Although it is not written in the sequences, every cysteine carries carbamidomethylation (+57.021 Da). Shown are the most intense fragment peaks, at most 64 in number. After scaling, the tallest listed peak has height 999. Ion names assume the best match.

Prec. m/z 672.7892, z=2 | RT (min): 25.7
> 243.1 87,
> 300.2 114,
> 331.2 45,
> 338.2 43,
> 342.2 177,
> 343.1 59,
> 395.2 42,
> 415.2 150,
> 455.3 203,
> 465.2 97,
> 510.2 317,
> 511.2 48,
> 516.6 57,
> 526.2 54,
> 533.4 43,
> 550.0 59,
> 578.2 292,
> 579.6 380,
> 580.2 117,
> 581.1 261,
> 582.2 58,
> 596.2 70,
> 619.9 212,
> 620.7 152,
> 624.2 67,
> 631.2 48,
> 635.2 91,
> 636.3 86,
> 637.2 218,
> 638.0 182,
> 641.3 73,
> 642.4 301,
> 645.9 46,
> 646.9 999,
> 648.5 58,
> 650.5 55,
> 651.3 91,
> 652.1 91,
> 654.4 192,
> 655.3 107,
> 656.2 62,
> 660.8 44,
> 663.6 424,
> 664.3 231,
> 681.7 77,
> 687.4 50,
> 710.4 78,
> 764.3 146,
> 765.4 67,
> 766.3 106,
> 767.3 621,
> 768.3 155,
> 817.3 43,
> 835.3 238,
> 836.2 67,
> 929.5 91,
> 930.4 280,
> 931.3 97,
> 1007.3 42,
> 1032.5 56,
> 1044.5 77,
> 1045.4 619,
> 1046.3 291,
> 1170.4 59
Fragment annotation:
  300.2 b3
  338.2 y2
  395.2 y3
  415.2 b4
  510.2 y4
  511.2 y4 iso1
  578.2 b5
  579.6 y10++
  581.1 y5
  582.2 y5 iso1
  635.2 b6
  663.6 prec-H2O++
  710.4 y6
  764.3 b7
  765.4 b7 iso1
  767.3 y7
  768.3 y7 iso1
  817.3 b8-H2O
  835.3 b8
  836.2 b8 iso1
  930.4 y8
  931.3 y8 iso1
  1007.3 b10
  1045.4 y9
  1046.3 y9 iso1
  1170.4 b11
Candidates:
* DAIDYGEAN[Deamidated]GYR - 0.98
Elemental formula: C57H81N15O23
Precursor mass error: +0.6 ppm
Intensity explained: 51%
Cleavages seen: 10 of 11
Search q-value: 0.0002
Measured neutral mass: 1343.564 Da
Order taken from the database: D1-A2

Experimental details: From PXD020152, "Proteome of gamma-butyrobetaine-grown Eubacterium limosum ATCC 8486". The sample derives from Eubacterium limosum. enzyme=trypsin. The experiment used Orbitrap Fusion as its mass spectrometer. MS2 resolution: low (0.5 m/z tolerance).